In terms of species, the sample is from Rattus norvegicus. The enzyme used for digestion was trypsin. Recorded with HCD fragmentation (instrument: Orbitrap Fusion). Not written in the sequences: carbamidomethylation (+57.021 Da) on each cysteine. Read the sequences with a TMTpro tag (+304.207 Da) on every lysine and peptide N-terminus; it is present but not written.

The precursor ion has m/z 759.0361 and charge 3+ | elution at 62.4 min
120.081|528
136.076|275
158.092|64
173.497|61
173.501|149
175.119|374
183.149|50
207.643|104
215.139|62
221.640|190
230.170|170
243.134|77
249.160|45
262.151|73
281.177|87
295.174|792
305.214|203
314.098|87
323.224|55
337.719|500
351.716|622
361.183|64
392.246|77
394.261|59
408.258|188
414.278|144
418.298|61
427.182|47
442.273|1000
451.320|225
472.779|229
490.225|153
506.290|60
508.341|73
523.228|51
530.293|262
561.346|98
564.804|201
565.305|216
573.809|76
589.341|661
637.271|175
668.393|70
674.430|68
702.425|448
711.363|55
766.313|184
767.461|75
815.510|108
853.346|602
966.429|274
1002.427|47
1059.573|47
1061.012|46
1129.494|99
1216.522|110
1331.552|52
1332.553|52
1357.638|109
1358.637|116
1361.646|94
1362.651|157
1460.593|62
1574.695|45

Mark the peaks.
[(175.119, "y1 +R"), (262.151, "y2 +S"), (523.228, "y4 +TC"), (637.271, "y5 +N"), (766.313, "y6 +E"), (853.346, "y7 +S"), (966.429, "y8 +L"), (1129.494, "y9 +Y"), (1216.522, "y10 +S"), (1331.552, "y11 +D"), (1460.593, "y12 +E"), (442.273, "b1 +H"), (221.640, "b1(2+)"), (589.341, "b2 +F"), (295.174, "b2(2+)"), (702.425, "b3 +I"), (351.716, "b3(2+)"), (815.510, "b4 +I"), (408.258, "b4(2+)"), (472.779, "b5(2+) +E"), (1059.573, "b6 +D"), (530.293, "b6(2+)"), (573.809, "b7(2+) +S"), (158.092, "y1-NH3"), (564.804, "b7-H2O(2+)"), (414.278, "a1"), (561.346, "a2"), (674.430, "a3"), (215.139, "int. IE-CO"), (243.134, "int. IE"), (120.081, "imm. F"), (136.076, "imm. Y"), (305.214, "tag ion"), (565.305, "b7-H2O(2+)+i"), (1332.553, "y11+i")]

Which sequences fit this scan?
#1 HFIIEDSYLSENTCSR 0.99

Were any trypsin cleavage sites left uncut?
There are none.

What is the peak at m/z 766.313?
The peak at m/z 766.313 belongs to y6, i.e. the last 6 residues (ENTCSR), charge 1+.

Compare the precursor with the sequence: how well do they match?
The calculated m/z equals 759.0377; accordingly, the error equals -2.0 ppm.